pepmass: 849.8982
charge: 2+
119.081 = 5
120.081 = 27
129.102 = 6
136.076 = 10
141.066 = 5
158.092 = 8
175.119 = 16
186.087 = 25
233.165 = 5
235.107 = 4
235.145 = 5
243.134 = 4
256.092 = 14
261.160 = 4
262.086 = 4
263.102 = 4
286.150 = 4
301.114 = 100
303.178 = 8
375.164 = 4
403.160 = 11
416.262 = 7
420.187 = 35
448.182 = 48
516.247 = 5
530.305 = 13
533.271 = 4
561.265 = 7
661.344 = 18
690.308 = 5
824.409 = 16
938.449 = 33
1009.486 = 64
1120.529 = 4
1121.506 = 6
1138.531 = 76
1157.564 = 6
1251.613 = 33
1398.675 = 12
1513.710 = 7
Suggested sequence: [+57.0215]-AGDFLEANYMNLQR
Confidence: 75%
Observed mass: 1697.782 Da
Peak identities: {"b3+": 301.114, "y9+": 1138.531, "y8+": 1009.486, "b4+": 448.182, "a4+": 420.187, "y7+": 938.449, "y10+": 1251.613, "Imm-F": 120.081, "b2+": 186.087, "y5+": 661.344, "y1+": 175.119, "y6+": 824.409, "y4+": 530.305, "y11+": 1398.675, "Imm-Y": 136.076, "a2+": 158.092, "y2+": 303.178, "b5+": 561.265, "y3+": 416.262, "y12+": 1513.710, "y9-NH3+": 1121.506, "b6+": 690.308, "internal-FL-CO": 233.165, "internal-FL": 261.160, "internal-DF": 263.102, "internal-DF-CO": 235.107, "y9-H2O+": 1120.529, "y2-NH3+": 286.150, "a5+": 533.271, "internal-LE": 243.134}

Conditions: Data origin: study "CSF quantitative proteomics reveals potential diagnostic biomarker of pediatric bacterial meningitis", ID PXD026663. Sample source (organism): Homo sapiens. Sample details: material: cerebrospinal fluid. The enzyme used for digestion was trypsin. MS used: Q Exactive. Fragments with a clear isotope pattern were recalculated as singly charged ions.